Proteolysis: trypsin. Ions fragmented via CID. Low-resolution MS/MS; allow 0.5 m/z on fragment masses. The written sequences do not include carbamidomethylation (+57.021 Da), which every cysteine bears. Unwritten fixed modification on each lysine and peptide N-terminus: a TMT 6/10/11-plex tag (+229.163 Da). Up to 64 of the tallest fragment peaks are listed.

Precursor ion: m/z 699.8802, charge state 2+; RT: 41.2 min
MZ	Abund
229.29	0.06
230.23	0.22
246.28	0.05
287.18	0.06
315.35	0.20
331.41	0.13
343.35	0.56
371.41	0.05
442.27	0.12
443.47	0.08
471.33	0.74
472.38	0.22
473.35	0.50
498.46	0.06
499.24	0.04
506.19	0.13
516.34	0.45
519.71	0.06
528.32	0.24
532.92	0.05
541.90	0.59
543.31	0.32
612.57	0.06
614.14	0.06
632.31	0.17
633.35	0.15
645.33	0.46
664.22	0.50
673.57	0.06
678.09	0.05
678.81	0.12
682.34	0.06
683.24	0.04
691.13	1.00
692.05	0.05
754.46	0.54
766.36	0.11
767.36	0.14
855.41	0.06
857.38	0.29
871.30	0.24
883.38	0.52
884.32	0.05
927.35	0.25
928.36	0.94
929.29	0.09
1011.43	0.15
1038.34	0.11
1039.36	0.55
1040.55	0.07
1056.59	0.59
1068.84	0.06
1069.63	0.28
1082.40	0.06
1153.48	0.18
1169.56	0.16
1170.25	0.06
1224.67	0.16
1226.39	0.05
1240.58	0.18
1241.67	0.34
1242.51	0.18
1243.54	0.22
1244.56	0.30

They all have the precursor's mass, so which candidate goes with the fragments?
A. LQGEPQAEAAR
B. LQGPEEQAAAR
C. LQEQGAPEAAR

B, namely LQGPEEQAAAR.

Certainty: near certain
Peaks accounted for: precursor-H2O++ at 691.13; y9 at 928.36; b2 at 471.33; y10 at 1056.59; b1 at 343.35; b5 at 754.46; b6 at 883.38; y6 at 645.33; y5 at 516.34; y8 at 871.30; b3 at 528.32; b2 M+1 at 472.38; a1 at 315.35; b9 at 1153.48; b10 at 1224.67; b7 at 1011.43; y9 M+1 at 929.29; b8 at 1082.40; y10-H2O++ at 519.71; a6 at 855.41; y2-NH3 at 229.29; y2 at 246.28; b6 M+1 at 884.32